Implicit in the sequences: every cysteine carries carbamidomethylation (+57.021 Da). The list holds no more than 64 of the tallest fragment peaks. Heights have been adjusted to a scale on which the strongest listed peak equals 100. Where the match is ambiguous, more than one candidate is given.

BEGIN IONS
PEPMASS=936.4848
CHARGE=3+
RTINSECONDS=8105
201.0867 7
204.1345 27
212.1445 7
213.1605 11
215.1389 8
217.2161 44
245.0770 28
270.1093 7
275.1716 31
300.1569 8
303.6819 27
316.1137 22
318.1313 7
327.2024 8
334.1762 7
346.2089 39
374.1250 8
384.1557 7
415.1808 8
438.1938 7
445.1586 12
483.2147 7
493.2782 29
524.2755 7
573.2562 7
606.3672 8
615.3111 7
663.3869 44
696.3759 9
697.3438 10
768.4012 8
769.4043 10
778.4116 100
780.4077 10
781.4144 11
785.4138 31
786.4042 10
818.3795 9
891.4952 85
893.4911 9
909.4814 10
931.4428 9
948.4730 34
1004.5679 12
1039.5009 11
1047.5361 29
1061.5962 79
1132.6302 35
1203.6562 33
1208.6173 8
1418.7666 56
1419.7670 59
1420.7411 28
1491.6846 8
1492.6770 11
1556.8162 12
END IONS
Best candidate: VINSGATAAYVAEDELAAGLLN[Deamidated]GLFAAGK, very strong
Share of listed intensity explained: 70%
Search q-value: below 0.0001
Species: Streptococcus mutans
Order not shown by the fragments: V1-I2, S4-A9, A12-E15, G28-K29
Marked peaks: 201.09: internal AE, 204.13: y2, 213.16: b2, 245.08: internal ED, 275.17: y3, 300.16: internal VAE, 303.68: y6^2, 316.11: internal AED, 327.20: b3, 334.18: internal AYV, 346.21: y4, 415.18: internal VAED, 445.16: internal AEDE, 493.28: y5, 524.28: b6-H2O, 606.37: y6, 663.39: y7, 696.38: b8-H2O, 697.34: b8-NH3, 768.40: b9-NH3, 778.41: y8, 785.41: b9, 891.50: y9, 931.44: b10-NH3, 948.47: b10, 1004.57: y10, 1047.54: b11, 1061.60: y11, 1132.63: y12, 1203.66: y13, 1491.68: b15, 1492.68: b15 isotope

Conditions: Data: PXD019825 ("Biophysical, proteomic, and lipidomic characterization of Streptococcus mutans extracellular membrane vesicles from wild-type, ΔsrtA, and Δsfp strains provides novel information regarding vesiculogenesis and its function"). Material from Streptococcus mutans serotype C was analysed. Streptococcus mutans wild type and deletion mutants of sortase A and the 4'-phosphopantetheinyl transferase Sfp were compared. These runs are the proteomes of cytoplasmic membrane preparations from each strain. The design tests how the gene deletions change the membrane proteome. Protein digestion was performed with trypsin. Measurements were performed with Q Exactive HF as the instrument.